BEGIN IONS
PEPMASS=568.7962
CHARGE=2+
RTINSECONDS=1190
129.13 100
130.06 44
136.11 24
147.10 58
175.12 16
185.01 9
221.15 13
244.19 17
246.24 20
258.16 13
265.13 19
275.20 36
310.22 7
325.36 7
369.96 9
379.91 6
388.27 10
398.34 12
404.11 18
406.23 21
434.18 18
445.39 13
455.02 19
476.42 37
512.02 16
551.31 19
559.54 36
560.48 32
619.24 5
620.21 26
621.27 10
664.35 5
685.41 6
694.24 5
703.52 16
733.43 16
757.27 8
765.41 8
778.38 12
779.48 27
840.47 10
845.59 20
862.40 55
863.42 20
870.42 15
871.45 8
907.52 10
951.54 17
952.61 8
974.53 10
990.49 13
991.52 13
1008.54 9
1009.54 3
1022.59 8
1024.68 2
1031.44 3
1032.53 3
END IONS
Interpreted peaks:
y1	147.10
y2	275.20
y3	404.11
y5	703.52
y6	840.47
b4	434.18
b5	620.21
b6	733.43
b7	862.40
b8	990.49
y1-18	129.13
y2-17	258.16
y5-18	685.41
y7-17	951.54
y8-17	1008.54
p-18(2+)	559.54
b5 isotope	621.27
b7 isotope	863.42
y7-17 isotope	952.61
y8-17 isotope	1009.54
Rank 1: [Gln->pyro-Glu]-QGQHWLEKK
Probability: 99%
Lower-ranked matches: none close
Calculated mass: 1135.5774 Da
Precursor mass error: +0.4 ppm
Cleavages seen: 6 of 8
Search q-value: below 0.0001
Protein match: Signal peptidase complex catalytic subunit SEC11A (SEC11A, P67812)
Position in protein: 128-136
Taxon: Homo sapiens

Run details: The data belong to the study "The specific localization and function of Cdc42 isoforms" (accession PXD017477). Organism(s): Homo sapiens. enzyme=trypsin. Acquisition: HCD on Orbitrap Fusion. The fragment scans are low resolution (about ±0.5 m/z).